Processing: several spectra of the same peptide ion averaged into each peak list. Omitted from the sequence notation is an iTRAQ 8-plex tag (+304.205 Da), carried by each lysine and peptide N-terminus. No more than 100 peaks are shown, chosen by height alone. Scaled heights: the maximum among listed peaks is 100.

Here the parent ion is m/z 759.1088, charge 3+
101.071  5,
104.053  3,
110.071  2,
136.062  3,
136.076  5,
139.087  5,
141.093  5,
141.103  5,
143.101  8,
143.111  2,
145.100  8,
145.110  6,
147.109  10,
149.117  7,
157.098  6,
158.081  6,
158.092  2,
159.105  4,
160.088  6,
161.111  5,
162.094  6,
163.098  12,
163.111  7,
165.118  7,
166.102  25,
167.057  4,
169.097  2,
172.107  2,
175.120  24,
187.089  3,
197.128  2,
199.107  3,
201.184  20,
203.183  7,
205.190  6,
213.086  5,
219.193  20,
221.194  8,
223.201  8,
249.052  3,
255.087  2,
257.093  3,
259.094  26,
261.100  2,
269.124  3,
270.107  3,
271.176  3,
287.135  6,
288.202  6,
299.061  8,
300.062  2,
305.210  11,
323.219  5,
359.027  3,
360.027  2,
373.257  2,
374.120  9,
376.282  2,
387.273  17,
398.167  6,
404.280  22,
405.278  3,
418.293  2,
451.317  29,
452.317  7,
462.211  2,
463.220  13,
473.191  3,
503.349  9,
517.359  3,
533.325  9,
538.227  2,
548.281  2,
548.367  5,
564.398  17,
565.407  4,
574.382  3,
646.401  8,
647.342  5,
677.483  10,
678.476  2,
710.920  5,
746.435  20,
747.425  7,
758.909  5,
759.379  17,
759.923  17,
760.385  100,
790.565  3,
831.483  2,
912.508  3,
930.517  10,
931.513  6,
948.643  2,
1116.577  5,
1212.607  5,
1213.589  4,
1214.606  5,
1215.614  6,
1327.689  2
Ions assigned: [(451.317, "y1"), (404.280, "b1"), (746.435, "b5"), (387.273, "y4-17^2"), (564.398, "y2"), (305.210, "cleaved tag"), (677.483, "y3"), (930.517, "b7"), (503.349, "b2"), (452.317, "y1 13C"), (287.135, "internal QGT"), (398.167, "internal PDGQ"), (931.513, "b7 13C"), (101.071, "imm(Q)"), (565.407, "y2 13C"), (270.107, "internal GDP"), (574.382, "b3"), (912.508, "b7-18"), (269.124, "internal QGT-18"), (405.278, "b1 13C"), (790.565, "y4"), (376.282, "a1"), (678.476, "y3 13C"), (948.643, "y6"), (1327.689, "b11")]
Proposed sequence: VVAGDPSPDGQGTLLIK [99%]
Elemental formula: C87[13C]14H171N25[15N]2O31
Share of listed intensity explained: 26%

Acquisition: The biological material was derived from Escherichia coli. MS2 fragmentation method: HCD.